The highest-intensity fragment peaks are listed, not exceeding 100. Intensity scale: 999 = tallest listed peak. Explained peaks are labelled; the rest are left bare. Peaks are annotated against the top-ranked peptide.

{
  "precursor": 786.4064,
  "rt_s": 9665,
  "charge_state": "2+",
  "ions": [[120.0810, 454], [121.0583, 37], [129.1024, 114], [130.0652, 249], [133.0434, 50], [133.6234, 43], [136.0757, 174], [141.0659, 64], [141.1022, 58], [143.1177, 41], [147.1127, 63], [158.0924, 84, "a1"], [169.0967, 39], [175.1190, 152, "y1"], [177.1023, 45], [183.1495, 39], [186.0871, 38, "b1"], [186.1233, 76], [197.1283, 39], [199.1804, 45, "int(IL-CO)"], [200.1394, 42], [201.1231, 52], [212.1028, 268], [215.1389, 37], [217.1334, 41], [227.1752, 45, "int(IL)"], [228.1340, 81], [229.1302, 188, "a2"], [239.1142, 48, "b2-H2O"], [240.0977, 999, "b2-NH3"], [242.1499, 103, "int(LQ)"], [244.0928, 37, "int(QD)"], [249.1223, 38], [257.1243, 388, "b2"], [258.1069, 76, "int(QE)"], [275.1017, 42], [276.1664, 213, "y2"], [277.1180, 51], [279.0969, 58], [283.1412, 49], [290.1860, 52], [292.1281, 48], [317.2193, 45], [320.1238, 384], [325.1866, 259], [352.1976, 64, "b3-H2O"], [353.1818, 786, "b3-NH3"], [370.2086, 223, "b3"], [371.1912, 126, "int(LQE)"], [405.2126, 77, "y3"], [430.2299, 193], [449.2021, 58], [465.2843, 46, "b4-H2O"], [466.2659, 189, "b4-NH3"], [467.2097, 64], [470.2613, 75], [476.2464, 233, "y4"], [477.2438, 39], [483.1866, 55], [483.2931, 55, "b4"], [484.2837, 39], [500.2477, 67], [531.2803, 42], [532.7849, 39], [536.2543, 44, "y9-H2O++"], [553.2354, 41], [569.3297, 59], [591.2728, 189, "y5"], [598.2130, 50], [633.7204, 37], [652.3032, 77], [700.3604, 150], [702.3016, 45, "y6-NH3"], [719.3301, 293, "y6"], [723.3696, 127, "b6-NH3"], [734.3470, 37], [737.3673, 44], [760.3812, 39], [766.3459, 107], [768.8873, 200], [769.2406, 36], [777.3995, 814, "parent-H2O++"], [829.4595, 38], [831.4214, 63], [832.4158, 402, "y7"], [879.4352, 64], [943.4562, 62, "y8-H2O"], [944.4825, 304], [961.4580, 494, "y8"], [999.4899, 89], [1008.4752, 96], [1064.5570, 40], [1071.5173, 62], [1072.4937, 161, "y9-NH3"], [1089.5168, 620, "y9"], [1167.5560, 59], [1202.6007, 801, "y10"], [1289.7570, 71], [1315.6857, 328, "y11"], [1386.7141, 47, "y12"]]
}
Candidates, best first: {"[+57.0215]-QAILQELQDAETR": "very low"}
Observed mass: 1570.798 Da

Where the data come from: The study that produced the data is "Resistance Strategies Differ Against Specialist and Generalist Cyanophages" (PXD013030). Sample details: organism: Synechococcus; treatment: cyanophage infection. The proteins underwent trypsin digestion. Fragment spectra were generated by HCD and measured on Q Exactive.